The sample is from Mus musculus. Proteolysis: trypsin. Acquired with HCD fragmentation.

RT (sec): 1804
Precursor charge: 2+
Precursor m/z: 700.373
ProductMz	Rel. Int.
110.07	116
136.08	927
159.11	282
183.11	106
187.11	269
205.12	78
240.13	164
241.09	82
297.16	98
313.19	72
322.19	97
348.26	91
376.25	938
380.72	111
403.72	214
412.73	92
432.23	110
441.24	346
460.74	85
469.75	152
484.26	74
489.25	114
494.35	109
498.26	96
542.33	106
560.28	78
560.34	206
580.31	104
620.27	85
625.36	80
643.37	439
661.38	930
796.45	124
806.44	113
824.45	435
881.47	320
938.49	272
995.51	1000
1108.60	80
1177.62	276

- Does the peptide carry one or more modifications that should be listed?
  Yes, it bears a TMTpro tag on the N-terminus.

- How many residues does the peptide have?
  Residue count: 12.

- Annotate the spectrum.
  y2 +VS = 205.12, b1 +[TMTpro]-A = 376.25, b3 +PS = 560.34, b4 +T = 661.38, b5 +Y = 824.45, b6 +G = 881.47, b7 +G = 938.49, b8 +G = 995.51, b9 +L = 1108.60, y2-H2O = 187.11, b3-H2O = 542.33, b4-H2O = 643.37, b5-H2O = 806.44, b10-H2O = 1177.62, a1 = 348.26, a5 = 796.45, Y immonium = 136.08

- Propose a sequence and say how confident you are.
  [TMTpro]-APSTYGGGLSVS - 99%

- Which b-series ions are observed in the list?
  b1, b3, b4, b5, b6, b7, b8 and b9.